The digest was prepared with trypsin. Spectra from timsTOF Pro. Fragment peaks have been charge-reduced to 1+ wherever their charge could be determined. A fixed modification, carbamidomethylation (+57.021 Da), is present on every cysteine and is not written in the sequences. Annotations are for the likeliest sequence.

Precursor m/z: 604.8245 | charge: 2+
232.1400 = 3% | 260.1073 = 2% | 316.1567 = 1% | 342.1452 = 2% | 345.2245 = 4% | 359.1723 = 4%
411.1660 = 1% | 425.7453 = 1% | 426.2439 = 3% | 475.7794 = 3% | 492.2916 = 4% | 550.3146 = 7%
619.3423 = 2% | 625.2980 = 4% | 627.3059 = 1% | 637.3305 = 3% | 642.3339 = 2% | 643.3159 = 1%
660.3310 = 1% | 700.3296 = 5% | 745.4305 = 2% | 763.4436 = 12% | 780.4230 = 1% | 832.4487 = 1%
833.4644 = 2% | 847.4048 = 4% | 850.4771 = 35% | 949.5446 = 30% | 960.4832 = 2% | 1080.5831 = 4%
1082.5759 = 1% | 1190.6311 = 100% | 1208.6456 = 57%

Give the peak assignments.
1208.6456 precursor, 850.4771 y7, 949.5446 y8, 763.4436 y6, 700.3296 b6-NH3, 359.1723 b3, 345.2245 y3, 492.2916 y4, 1080.5831 y9, 847.4048 b7-NH3, 232.1400 y2, 960.4832 b8-NH3, 260.1073 b2, 342.1452 b3-NH3, 642.3339 b5-H2O, 425.7453 y7²⁺, 643.3159 b5-NH3, 660.3310 b5

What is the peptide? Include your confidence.
QMVSK[+86.0368]GFLGR
Match probability: 90%
Alternative assignments: nothing close